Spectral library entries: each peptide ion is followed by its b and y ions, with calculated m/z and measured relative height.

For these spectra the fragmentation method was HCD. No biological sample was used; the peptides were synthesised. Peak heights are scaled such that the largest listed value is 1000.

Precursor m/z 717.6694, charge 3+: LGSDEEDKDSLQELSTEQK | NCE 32
147.113/195 [y1+];
171.113/493 [b2+];
258.145/481 [b3+];
275.171/366 [y2+];
353.193/33 [y6++];
373.172/147 [b4+];
404.214/122 [y3+];
495.207/35 [b9++];
502.214/65 [b5+];
505.262/343 [y4+];
538.723/85 [b10++];
592.294/1000 [y5+];
659.294/67 [b12++];
703.362/101 [y12++];
705.378/641 [y6+];
723.815/89 [b13++];
746.284/78 [b7+];
760.876/129 [y13++];
780.357/39 [b14++];
825.397/105 [y14++];
834.420/723 [y7+];
874.379/47 [b8+];
874.397/47 [b16++];
889.918/143 [y15++];
938.918/34 [b17++];
947.432/143 [y16++];
962.479/322 [y8+];
989.406/66 [b9+];
990.948/304 [y17++];
1019.458/645 [y18++];
1075.563/70 [y9+];
1076.438/236 [b10+];
1162.595/103 [y10+];
1189.522/136 [b11+];
1277.622/164 [y11+];
1446.623/35 [b13+];
1520.744/36 [y13+]

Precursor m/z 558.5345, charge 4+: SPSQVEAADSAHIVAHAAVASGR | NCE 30
175.119/91 [y1+];
185.092/616 [b2+];
245.143/73 [y5++];
272.124/109 [b3+];
319.172/182 [y3+];
384.709/72 [y8++];
390.210/699 [y4+];
396.891/334 [y12+++];
400.183/242 [b4+];
420.228/59 [y9++];
449.581/399 [y14+++];
469.762/167 [y10++];
487.923/52 [y15+++];
489.278/775 [y5+];
499.251/229 [b5+];
511.602/262 [y16+++];
526.304/233 [y11++];
534.262/647 [b16+++];
535.281/389 [y17+++];
557.941/427 [b17+++];
560.315/1000 [y6+];
578.296/593 [y18+++];
581.620/406 [b18+++];
590.765/111 [b12++];
594.833/425 [y12++];
611.318/755 [y19+++];
630.352/162 [y13++];
631.352/719 [y7+];
647.307/171 [b13++];
673.868/285 [y14++];
683.015/258 [y21+++];
699.331/60 [b7+];
731.381/580 [y15++];
732.360/476 [b15++];
766.900/628 [y16++];
768.411/103 [y8+];
802.419/893 [y17++];
866.940/945 [y18++];
885.395/66 [b9+];
916.474/659 [y19++];
1051.601/89 [y11+]

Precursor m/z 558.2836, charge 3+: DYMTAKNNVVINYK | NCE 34
147.113/1000 [y1+];
269.155/19 [y4++];
279.098/605 [b2+];
310.176/478 [y2+];
410.138/50 [b3+];
424.219/542 [y3+];
469.705/29 [b8++];
482.267/57 [y8++];
511.186/42 [b4+];
537.303/554 [y4+];
546.314/252 [y9++];
581.833/172 [y10++];
632.356/332 [y11++];
636.372/733 [y5+];
697.877/335 [y12++];
735.440/102 [y6+];
824.361/52 [b7+];
849.483/100 [y7+];
938.404/126 [b8+];
963.526/167 [y8+];
1091.621/37 [y9+]

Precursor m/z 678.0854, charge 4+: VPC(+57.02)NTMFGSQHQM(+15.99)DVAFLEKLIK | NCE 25
147.113/774 [y1+];
197.128/424 [b2+];
251.192/151 [y4++];
260.197/239 [y2+];
357.159/101 [b3+];
372.255/206 [y6++];
373.281/100 [y3+];
445.789/801 [y7++];
471.202/95 [b4+];
481.308/424 [y8++];
501.376/148 [y4+];
530.842/396 [y9++];
572.250/301 [b5+];
630.419/786 [y5+];
661.873/99 [y11++];
703.290/358 [b6+];
713.364/126 [y18+++];
743.503/792 [y6+];
747.047/117 [y19+++];
794.432/246 [y13++];
817.382/270 [b21+++];
825.329/1000 [b14++];
838.404/230 [y21+++];
855.076/96 [b22+++];
870.755/202 [y22+++];
874.863/443 [b15++];
890.571/879 [y7+];
901.977/95 [y15++];
910.382/894 [b16++];
930.488/353 [y16++];
961.608/605 [y8+];
983.916/194 [b17++];
1004.022/167 [y17++];
1069.542/114 [y18++]